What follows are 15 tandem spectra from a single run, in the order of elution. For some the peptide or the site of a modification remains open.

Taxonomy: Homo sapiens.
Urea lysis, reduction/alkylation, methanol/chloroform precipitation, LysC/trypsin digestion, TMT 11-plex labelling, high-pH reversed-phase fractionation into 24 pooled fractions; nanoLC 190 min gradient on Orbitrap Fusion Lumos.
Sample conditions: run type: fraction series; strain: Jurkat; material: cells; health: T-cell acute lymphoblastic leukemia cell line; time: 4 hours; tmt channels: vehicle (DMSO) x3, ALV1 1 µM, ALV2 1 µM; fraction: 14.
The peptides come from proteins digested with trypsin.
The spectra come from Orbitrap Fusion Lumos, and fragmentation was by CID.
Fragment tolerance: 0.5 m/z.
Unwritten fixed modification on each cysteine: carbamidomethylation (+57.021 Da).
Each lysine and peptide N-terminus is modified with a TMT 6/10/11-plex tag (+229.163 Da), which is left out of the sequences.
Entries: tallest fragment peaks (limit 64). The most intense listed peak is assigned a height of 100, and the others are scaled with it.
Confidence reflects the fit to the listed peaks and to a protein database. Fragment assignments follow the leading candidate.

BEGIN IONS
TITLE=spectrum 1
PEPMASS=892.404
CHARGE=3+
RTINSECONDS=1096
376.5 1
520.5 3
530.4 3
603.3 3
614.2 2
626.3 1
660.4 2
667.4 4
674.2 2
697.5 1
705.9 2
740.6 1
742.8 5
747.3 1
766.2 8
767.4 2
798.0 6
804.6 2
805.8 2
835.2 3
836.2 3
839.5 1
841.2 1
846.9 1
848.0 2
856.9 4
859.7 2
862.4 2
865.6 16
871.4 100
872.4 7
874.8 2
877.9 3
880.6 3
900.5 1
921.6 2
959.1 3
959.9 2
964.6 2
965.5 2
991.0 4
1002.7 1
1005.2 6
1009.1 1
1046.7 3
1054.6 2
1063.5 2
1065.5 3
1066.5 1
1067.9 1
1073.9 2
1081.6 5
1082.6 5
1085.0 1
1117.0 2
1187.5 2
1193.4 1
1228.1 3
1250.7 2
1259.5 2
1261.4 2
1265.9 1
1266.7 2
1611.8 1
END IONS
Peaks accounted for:
* 520.5 = y3
* 667.4 = y4
* 798.0 = y12^2+
* 804.6 = y5
* 877.9 = y13^2+
* 1005.2 = b16^2+
* 1065.5 = y7
* 1066.5 = y7 isotope
* 1081.6 = b8
Proposed peptide: TISESSSCPSCGQTCHM(+15.99)SGK, strong
Calculated mass: 2674.1861 Da

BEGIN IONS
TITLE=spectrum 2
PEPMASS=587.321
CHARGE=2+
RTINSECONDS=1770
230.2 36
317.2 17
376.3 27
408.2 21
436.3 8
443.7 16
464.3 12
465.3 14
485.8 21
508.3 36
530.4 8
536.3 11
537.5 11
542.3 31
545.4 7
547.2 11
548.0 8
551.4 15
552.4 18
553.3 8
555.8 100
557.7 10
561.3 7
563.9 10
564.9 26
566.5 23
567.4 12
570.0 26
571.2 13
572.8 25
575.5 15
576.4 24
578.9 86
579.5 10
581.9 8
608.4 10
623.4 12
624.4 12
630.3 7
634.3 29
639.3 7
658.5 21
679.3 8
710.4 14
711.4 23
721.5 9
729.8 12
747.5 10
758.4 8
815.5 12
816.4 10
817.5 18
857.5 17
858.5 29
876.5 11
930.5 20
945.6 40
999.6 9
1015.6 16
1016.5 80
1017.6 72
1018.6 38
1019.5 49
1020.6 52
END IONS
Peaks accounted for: none made
Proposed peptide: unassigned

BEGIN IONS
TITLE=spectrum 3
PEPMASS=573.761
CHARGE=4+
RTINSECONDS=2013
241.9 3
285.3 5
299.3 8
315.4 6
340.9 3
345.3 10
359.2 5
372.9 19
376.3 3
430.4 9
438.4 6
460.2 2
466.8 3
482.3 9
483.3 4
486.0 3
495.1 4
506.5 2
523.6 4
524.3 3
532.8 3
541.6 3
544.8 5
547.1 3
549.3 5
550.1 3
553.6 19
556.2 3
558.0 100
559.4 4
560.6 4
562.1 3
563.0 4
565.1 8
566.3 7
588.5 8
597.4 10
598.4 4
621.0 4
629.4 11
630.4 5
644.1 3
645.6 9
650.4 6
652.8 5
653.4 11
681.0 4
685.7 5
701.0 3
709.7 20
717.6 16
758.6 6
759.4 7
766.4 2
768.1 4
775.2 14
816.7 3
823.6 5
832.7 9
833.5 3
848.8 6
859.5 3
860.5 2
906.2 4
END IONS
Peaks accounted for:
* 299.3 = b3^2+
* 345.3 = y3
* 359.2 = b1
* 372.9 = b4^2+
* 430.4 = y7^2+
* 460.2 = b2
* 482.3 = y4
* 559.4 = y9^2+
* 588.5 = b8^2+
* 597.4 = b3
* 598.4 = b3 isotope
* 629.4 = y5
* 630.4 = y5 isotope
* 645.6 = y16^3+
* 681.0 = y11^2+
* 709.7 = y12^2+
* 717.6 = b10^2+
* 775.2 = y13^2+
* 832.7 = b12^2+
* 859.5 = y7
Proposed peptide: ETHM(+15.99)MGNEEETEFHGLR, strong or ETHMM(+15.99)GNEEETEFHGLR, very weak
Calculated mass: 2291.0150 Da

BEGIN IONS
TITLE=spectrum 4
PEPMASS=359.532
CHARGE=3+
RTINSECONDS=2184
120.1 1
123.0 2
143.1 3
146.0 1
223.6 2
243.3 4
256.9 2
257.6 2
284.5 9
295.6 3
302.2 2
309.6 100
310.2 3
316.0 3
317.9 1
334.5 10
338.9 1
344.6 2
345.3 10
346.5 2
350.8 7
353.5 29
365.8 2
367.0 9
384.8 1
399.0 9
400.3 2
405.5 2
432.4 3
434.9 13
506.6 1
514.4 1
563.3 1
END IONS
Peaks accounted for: none made
Proposed peptide: unknown

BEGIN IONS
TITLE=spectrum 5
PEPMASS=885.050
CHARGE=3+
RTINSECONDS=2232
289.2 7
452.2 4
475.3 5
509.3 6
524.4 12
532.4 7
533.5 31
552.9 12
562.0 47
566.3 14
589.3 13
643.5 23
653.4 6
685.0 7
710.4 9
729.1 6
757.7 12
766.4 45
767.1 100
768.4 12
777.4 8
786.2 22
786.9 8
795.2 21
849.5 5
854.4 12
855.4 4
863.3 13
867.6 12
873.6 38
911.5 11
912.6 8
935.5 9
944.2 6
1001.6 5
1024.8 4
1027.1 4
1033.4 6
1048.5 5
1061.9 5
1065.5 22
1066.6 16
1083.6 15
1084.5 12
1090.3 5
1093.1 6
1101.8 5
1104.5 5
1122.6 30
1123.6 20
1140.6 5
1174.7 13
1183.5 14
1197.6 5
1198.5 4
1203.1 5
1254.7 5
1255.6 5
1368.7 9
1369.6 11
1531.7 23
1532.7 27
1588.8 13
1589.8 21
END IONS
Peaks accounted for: none made
Proposed peptide: no reliable match

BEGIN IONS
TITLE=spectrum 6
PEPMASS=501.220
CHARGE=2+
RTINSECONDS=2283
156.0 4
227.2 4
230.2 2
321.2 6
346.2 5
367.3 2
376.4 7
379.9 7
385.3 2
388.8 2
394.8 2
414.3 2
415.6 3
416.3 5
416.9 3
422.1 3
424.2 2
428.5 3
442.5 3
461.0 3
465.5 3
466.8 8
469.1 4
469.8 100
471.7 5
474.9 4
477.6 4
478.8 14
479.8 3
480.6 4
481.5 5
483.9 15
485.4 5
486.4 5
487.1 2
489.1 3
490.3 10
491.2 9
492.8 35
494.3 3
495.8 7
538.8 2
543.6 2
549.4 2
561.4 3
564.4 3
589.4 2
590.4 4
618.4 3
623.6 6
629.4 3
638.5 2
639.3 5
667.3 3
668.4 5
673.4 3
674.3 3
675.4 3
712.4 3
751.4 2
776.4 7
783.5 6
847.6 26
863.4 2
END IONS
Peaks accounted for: none made
Proposed peptide: none found

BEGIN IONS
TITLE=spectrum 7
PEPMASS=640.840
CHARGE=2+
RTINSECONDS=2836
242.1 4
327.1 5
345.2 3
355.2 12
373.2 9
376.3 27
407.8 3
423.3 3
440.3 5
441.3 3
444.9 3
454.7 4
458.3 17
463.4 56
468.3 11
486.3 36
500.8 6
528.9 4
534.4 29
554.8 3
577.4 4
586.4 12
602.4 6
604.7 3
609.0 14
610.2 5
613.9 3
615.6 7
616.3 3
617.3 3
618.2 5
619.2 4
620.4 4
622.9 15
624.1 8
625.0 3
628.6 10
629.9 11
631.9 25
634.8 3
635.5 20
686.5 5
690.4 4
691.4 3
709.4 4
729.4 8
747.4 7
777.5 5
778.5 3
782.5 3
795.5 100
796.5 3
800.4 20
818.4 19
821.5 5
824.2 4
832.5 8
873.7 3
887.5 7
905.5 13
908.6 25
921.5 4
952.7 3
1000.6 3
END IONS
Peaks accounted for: none made
Proposed peptide: no confident match

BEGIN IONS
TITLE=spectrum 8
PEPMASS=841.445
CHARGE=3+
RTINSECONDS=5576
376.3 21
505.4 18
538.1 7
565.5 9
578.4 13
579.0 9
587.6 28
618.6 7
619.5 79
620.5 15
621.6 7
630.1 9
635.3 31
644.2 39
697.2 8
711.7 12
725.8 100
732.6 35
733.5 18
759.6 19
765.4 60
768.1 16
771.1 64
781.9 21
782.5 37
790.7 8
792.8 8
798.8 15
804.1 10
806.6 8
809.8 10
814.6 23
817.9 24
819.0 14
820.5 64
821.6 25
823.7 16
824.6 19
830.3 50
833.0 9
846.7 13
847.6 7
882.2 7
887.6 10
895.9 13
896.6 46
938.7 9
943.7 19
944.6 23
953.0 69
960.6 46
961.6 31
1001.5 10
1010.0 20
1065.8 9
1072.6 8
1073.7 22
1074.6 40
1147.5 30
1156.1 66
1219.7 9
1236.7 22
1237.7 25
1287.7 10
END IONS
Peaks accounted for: none made
Proposed peptide: unknown

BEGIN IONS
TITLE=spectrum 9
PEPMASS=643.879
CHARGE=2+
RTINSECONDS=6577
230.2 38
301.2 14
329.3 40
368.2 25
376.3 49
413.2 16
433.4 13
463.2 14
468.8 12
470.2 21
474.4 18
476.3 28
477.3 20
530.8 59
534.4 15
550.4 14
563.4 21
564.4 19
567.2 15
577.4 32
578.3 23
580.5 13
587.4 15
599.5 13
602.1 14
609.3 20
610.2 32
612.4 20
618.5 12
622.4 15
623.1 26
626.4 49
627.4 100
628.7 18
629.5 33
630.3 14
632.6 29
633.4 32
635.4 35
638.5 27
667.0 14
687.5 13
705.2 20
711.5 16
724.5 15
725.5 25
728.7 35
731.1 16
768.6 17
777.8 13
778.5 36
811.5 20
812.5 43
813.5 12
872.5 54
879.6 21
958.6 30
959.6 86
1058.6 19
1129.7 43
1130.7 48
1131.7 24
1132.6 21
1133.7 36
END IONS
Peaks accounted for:
* 301.2 = a1
* 329.3 = b1
* 376.3 = y1
* 433.4 = y2
* 476.3 = b2
* 563.4 = b3
* 577.4 = y4
* 724.5 = y5
* 811.5 = y6
* 958.6 = y7
Proposed peptide: VFSFGSGK, moderate

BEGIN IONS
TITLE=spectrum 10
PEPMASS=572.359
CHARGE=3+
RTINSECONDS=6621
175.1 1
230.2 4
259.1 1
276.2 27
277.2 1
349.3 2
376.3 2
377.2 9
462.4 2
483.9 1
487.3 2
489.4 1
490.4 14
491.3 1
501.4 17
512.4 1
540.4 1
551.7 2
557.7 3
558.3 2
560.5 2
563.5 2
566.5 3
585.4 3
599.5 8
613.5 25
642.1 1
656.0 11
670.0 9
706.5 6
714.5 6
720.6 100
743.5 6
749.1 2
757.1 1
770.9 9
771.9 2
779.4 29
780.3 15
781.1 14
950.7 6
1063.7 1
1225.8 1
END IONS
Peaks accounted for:
* 276.2 = y2
* 377.2 = b1
* 490.4 = b2
* 491.3 = b2 isotope
* 501.4 = b5^2+
* 566.5 = precursor-H2O^3+
* 613.5 = y9^2+
* 656.0 = b8^2+
* 670.0 = y10^2+
* 714.5 = y6
* 720.6 = b9^2+
* 770.9 = b10^2+
* 1225.8 = y9
Proposed peptide: FIPGKPVLETR, strong
Calculated mass: 1714.0547 Da

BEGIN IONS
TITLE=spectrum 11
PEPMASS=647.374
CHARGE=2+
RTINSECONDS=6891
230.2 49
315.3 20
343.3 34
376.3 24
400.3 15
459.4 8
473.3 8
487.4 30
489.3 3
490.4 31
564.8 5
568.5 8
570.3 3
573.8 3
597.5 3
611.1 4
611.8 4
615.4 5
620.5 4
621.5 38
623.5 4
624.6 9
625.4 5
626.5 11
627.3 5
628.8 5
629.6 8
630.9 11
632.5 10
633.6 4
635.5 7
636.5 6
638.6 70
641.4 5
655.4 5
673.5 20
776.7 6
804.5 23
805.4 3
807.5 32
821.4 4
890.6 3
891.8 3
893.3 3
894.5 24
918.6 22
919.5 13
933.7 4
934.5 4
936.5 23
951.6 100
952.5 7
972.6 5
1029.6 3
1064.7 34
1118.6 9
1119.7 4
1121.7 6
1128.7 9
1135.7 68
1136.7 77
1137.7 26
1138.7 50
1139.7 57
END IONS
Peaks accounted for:
* 315.3 = a1
* 343.3 = b1
* 376.3 = y1
* 400.3 = b2
* 459.4 = a3
* 473.3 = y2-NH3
* 487.4 = b3
* 490.4 = y2
* 621.5 = y3
* 638.6 = precursor-H2O^2+
* 655.4 = b4-H2O
* 673.5 = b4
* 804.5 = b5
* 805.4 = b5 isotope
* 807.5 = y4
* 890.6 = a6
* 894.5 = y5
* 918.6 = b6
* 919.5 = b6 isotope
* 933.7 = y6-H2O
* 951.6 = y6
* 952.5 = y6 isotope
Proposed peptide: LGSWMNK, very strong
Calculated mass: 1292.7317 Da

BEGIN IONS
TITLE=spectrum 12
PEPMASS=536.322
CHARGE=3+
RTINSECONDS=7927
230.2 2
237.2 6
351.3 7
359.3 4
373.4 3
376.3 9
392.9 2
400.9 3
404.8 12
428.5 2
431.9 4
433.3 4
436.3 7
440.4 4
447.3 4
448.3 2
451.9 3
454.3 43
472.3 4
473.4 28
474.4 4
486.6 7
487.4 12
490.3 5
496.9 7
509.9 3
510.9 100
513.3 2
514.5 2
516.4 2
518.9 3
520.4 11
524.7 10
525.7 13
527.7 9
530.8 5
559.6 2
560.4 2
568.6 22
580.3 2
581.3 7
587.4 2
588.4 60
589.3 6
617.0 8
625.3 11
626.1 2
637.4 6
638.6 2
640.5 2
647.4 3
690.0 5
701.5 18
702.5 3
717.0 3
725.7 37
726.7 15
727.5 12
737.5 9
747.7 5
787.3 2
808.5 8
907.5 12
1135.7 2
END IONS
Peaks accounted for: none made
Proposed peptide: no peptide assigned

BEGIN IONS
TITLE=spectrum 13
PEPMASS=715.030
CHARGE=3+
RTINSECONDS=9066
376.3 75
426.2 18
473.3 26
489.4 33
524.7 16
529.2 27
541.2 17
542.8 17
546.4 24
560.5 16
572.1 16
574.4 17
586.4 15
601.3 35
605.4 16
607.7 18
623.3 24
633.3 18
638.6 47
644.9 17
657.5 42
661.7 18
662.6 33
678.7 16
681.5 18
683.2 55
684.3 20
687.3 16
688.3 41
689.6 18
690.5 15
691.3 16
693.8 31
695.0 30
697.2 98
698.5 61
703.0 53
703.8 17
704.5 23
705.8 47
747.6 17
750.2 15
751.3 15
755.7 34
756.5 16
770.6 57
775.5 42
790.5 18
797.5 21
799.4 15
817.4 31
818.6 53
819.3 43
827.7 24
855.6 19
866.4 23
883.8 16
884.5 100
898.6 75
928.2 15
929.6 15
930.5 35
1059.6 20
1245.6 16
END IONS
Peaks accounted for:
* 426.2 = y3
* 541.2 = y4
* 542.8 = b7^2+
* 586.4 = b3
* 623.3 = y9^2+
* 657.5 = b4
* 687.3 = y10^2+
* 688.3 = y5
* 770.6 = b5
* 799.4 = y6-H2O
* 817.4 = y6
* 898.6 = b6
* 928.2 = b13^2+
* 930.5 = y7
* 1059.6 = y8
* 1245.6 = y9
Proposed peptide: EINALQWEIEFDHNR, very strong
Calculated mass: 2142.0697 Da

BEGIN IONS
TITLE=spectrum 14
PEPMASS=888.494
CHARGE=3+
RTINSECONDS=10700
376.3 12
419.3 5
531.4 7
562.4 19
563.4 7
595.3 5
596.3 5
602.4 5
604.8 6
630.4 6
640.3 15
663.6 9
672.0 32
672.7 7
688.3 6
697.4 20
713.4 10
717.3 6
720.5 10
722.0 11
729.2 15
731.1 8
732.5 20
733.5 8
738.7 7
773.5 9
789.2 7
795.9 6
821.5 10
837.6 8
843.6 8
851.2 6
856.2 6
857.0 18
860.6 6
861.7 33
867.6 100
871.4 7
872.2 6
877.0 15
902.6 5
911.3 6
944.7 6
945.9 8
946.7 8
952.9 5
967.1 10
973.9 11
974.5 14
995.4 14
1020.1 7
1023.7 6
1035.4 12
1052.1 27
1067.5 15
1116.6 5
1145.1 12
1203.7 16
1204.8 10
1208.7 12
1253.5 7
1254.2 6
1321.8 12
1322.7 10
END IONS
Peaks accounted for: none made
Proposed peptide: unidentified

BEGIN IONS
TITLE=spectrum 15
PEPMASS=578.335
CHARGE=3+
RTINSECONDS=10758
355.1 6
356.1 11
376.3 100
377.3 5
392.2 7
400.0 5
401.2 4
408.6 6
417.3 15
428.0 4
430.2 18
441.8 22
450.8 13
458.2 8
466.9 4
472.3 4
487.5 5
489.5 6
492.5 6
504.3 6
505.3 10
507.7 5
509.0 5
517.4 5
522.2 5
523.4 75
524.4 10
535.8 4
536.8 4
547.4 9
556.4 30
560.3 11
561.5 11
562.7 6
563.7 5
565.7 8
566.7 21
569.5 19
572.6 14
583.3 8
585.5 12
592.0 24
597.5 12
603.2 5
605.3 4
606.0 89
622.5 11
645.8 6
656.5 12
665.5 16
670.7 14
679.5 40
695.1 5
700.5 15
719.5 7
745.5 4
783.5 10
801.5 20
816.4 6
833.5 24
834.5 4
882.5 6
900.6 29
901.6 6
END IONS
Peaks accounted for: none made
Proposed peptide: none found